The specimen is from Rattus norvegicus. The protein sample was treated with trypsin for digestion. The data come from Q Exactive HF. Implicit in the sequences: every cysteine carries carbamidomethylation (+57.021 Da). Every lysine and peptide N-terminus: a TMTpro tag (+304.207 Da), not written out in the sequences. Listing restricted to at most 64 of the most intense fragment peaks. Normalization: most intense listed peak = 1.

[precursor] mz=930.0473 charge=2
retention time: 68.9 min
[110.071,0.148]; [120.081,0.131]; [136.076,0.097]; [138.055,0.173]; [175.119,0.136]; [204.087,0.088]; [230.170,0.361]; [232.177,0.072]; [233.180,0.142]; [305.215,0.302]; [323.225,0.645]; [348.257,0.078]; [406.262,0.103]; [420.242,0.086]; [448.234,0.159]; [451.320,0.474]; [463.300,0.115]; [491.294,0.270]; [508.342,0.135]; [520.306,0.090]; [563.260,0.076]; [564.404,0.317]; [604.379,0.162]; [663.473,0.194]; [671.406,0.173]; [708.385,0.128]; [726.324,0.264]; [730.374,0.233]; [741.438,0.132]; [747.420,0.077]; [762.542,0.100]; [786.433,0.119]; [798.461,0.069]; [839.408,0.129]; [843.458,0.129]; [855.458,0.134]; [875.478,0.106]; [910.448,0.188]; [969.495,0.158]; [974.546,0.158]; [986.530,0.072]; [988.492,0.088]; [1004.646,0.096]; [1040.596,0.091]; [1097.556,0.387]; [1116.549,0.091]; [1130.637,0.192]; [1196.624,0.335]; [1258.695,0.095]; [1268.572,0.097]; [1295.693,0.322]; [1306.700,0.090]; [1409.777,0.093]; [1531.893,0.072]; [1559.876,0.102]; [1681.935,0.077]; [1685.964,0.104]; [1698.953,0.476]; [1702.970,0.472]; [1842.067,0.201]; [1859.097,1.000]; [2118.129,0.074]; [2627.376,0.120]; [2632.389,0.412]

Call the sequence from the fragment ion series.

The precursor, m/z 930.0473 with charge state 2+, has neutral mass 1858.080 Da.

y ions in order from the C-terminus, measured from water plus a proton (19.018):
y1 451.320: +432.302 = K(+304.21)
y2 564.404: +113.084 = L/I
y3 663.473: +99.069 = V
y4 762.542: +99.069 = V
y6 1004.646: +242.104 = a gap that fits N + Q (order open)
MH+ minus the last y ion: 854.44 = a gap (residues unknown)

Series: b; read from: N-terminus; start: a proton (1.007):
b1 406.262: +405.255 = T with the terminal +304.21
b2 520.306: +114.044 = N
b4 708.385: +188.079 = a gap that fits G + M, or S + T (order open)
b5 855.458: +147.073 = F
b6 969.495: +114.037 = N
b7 1097.556: +128.061 = Q
b8 1196.624: +99.068 = V
b9 1295.693: +99.069 = V
MH+ - H2O - last b ion: 545.38 = a gap that fits K(+304.21) + L/I (order open)

These steps get as far as TN<gap 188.079>FNQVVLK, leaving the gaps open. L = Leu or Ile.

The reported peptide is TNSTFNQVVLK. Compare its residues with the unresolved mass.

188.079 = ST (calculated 188.080)
Calculated mass 1858.081 Da; observed 1858.080 Da.

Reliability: 99%
Interpreted peaks: 451.320 -> y1+ +K, 564.404 -> y2+ +L, 663.473 -> y3+ +V, 762.542 -> y4+ +V, 1004.646 -> y6+ +NQ, 406.262 -> b1+ +T, 520.306 -> b2+ +N, 708.385 -> b4+ +ST, 855.458 -> b5+ +F, 969.495 -> b6+ +N, 1097.556 -> b7+ +Q, 1196.624 -> b8+ +V, 1295.693 -> b9+ +V, 1859.097 -> prec+, 120.081 -> imm F, 305.215 -> whole tag